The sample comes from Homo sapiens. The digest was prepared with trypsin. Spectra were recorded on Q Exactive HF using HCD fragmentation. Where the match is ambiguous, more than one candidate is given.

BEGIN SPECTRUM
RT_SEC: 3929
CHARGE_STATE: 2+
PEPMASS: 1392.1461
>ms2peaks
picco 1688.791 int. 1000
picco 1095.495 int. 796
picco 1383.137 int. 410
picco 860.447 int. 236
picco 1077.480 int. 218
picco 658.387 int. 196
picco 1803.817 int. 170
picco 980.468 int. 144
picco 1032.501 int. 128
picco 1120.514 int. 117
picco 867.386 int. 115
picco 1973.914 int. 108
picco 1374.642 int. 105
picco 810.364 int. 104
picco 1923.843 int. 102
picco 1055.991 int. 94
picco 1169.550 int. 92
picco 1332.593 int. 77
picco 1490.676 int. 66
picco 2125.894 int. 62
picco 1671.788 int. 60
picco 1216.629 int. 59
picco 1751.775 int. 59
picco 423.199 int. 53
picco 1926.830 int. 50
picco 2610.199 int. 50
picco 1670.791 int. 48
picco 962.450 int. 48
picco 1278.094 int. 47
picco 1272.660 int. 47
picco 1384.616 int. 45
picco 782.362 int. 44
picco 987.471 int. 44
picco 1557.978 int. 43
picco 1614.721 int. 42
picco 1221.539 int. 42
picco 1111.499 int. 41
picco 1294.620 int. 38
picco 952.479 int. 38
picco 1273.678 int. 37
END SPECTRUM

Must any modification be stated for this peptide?
No, none.

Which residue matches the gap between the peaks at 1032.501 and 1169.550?
Spacing 137.049 -> histidine (H), residue mass 137.059.

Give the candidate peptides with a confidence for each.
EVISDEHGIDPTGTYHGDSDLQLER (secure)

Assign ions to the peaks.
y5 = 658.39, y7 = 860.45, y9 = 1032.50, y10 = 1169.55, y13 = 1490.68, y15 = 1688.79, y16 = 1803.82, y18 = 1973.91, y18++ = 987.47, y19++ = 1055.99, y20++ = 1120.51, y22++ = 1221.54, y23++ = 1278.09, b7 = 810.36, b8 = 867.39, b9 = 980.47, b10 = 1095.50, b15 = 1614.72, b16 = 1751.78, b18 = 1923.84, b20 = 2125.89, y15-H2O = 1670.79, y20-H2O++ = 1111.50, b9-H2O = 962.45, b10-H2O = 1077.48, a7 = 782.36, a9 = 952.48, precursor-H2O++ = 1383.14, int(HGID) = 423.20, y15-H2O M+1 = 1671.79